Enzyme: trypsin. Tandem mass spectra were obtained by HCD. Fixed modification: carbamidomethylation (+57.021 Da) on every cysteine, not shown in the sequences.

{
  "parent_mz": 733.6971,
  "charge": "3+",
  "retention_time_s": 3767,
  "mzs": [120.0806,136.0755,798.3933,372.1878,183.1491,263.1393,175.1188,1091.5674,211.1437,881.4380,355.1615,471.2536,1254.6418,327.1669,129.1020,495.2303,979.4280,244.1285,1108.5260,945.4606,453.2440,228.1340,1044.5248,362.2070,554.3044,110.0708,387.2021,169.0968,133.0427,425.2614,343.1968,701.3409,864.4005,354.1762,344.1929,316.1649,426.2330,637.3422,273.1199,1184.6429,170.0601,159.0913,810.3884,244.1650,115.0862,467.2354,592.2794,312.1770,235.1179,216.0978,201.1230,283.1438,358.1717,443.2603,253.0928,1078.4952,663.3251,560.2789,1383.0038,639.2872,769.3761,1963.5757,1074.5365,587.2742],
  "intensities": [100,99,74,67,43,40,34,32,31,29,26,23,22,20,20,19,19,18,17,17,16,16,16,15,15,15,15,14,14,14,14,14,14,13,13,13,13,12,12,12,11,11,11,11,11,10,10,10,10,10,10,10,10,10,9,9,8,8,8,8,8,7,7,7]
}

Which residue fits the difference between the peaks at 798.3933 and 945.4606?
Gap of 147.0673 observed, consistent with residue mass 147.0684 for phenylalanine (F).

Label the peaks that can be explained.
175.1188 is y1+ | 312.1770 is y2+ | 425.2614 is y3+ | 554.3044 is y4+ | 701.3409 is y5+ | 798.3933 is y6+ | 945.4606 is y7+ | 1108.5260 is y8+ | 358.1717 is b3+ | 495.2303 is b4+ | 592.2794 is b5+ | 663.3251 is b6+ | 810.3884 is b7+ | 1091.5674 is b10+ | 637.3422 is y5-CH4SO+ | 1044.5248 is y8-CH4SO+ | 864.4005 is b8-NH3+ | 1074.5365 is b10-NH3+ | 467.2354 is a4+ | 169.0968 is PA internal | 183.1491 is PL-CO internal | 211.1437 is PL internal | 235.1179 is HP internal | 244.1285 is KD internal | 253.0928 is DH internal | 316.1649 is PAF internal | 387.2021 is PAFA internal | 110.0708 is imm. H | 120.0806 is imm. F | 136.0755 is imm. Y

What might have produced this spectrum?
{"NKDHPAFAPLYFPM[+15.9949]ELHR": "99%"}

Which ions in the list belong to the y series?
y1, y2, y3, y4, y5, y6, y7 and y8.

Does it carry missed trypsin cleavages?
1, located after K2.

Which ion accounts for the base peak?
m/z 120.0806 corresponds to imm. F, i.e. the immonium ion of phenylalanine.

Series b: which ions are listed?
b3, b4, b5, b6, b7 and b10.